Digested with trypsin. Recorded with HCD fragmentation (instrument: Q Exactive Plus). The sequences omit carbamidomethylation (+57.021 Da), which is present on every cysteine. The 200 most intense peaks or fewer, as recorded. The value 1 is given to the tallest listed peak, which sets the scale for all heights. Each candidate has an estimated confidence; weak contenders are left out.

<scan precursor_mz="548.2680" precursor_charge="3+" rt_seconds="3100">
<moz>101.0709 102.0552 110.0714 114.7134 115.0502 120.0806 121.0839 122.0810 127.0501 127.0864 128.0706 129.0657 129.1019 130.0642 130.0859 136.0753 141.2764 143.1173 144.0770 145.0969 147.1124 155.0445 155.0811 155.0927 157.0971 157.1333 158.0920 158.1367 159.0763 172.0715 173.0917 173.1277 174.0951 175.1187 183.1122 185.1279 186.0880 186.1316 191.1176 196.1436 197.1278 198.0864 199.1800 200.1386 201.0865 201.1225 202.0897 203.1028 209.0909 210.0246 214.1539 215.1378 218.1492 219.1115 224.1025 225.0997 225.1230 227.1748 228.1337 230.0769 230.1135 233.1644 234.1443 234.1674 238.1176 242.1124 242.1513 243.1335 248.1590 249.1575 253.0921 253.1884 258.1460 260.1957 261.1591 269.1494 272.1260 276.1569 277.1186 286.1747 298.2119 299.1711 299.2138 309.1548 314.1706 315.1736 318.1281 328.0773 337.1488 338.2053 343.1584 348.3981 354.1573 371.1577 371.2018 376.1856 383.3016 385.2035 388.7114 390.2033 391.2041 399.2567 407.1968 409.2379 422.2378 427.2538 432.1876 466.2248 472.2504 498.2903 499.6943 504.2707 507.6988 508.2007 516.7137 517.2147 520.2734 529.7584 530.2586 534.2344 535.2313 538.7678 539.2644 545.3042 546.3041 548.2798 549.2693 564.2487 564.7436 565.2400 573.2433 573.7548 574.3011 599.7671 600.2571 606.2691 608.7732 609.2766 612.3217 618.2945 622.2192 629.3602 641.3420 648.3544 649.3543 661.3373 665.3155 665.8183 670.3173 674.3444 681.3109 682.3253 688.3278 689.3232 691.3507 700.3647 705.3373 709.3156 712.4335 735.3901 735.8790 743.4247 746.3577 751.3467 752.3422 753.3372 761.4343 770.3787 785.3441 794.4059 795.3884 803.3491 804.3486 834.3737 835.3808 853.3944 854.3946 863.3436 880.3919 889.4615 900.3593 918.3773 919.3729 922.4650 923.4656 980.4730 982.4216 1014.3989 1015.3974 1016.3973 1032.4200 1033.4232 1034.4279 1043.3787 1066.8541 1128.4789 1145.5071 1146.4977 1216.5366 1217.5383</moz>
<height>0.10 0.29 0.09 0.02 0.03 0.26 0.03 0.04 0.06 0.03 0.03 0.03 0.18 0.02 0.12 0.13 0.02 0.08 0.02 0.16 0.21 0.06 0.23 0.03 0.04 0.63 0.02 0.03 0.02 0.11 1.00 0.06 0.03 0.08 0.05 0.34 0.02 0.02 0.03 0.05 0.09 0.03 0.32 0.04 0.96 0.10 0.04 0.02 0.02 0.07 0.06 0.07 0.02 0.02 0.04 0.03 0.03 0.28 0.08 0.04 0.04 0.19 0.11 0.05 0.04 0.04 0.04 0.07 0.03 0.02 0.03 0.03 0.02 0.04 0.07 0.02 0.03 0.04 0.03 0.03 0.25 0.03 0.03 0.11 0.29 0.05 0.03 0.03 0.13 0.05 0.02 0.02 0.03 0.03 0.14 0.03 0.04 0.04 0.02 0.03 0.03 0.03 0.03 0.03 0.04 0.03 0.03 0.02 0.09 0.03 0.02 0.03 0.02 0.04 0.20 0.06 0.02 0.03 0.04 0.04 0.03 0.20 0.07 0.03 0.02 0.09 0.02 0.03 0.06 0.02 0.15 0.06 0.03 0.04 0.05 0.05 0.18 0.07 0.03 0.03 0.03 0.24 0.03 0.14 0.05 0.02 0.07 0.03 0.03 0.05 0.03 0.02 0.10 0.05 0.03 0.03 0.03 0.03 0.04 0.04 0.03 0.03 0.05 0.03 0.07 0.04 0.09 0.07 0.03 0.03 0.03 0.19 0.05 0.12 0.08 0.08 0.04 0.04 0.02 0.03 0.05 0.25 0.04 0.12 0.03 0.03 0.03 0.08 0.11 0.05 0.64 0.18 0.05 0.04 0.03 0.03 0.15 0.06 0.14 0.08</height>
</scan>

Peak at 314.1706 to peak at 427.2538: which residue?
Observed 113.0832, residue mass 113.0841, matched to leucine or isoleucine (L/I).

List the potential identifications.
AELLAINDDDTTHSK (secure)

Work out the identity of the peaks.
102.0552 imm E, 110.0714 imm H, 129.1019 y_1-H2O, 130.0859 y_1-NH3, 147.1124 y_1, 157.1333 int LA-CO, 158.1367 int LA-CO M+1, 173.0917 a_2, 174.0951 a_2 M+1, 185.1279 int LA, 186.1316 int LA M+1, 199.1800 int LL-CO, 200.1386 int IN-CO, 201.0865 b_2, 202.0897 b_2 M+1, 203.1028 int TT, 215.1378 int EL-CO, 225.0997 int HS, 225.1230 int EL-H2O, 227.1748 int LL, 228.1337 int IN, 230.0769 int ND, 234.1443 y_2, 243.1335 int EL, 286.1747 a_3, 298.2119 int LLA, 299.1711 int AIN, 299.2138 int LLA M+1, 314.1706 b_3, 315.1736 b_3 M+1, 318.1281 int DTT, 343.1584 int IND, 371.2018 y_3, 399.2567 a_4, 427.2538 b_4, 472.2504 y_4, 498.2903 b_5, 508.2007 y_9-NH3 2+, 516.7137 y_9 2+, 517.2147 y_9 2+ M+1, 564.2487 y_10-H2O 2+, 564.7436 y_10-NH3 2+, 565.2400 y_10-NH3 2+ M+1, 599.7671 y_11-H2O 2+, 600.2571 y_11-NH3 2+, 608.7732 y_11 2+, 609.2766 y_11 2+ M+1, 665.3155 y_12 2+, 665.8183 y_12 2+ M+1, 670.3173 y_6-H2O, 688.3278 y_6, 785.3441 y_7-H2O, 803.3491 y_7, 804.3486 y_7 M+1, 900.3593 y_8-H2O, 918.3773 y_8, 919.3729 y_8 M+1, 1015.3974 y_9-NH3, 1016.3973 y_9-NH3 M+1, 1032.4200 y_9, 1033.4232 y_9 M+1, 1034.4279 y_9 M+2, 1128.4789 y_10-NH3, 1145.5071 y_10, 1216.5366 y_11, 1217.5383 y_11 M+1

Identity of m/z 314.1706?
m/z 314.1706 is due to b_3, that is, the first 3 residues (AEL), charge 1+.

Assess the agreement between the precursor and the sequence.
Calc. m/z 548.2688, error -1.5 ppm.

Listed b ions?
b2, b3, b4 and b5.

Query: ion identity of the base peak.
Identity of m/z 173.0917: a_2 - the first 2 residues (AE), charge 1+, minus CO.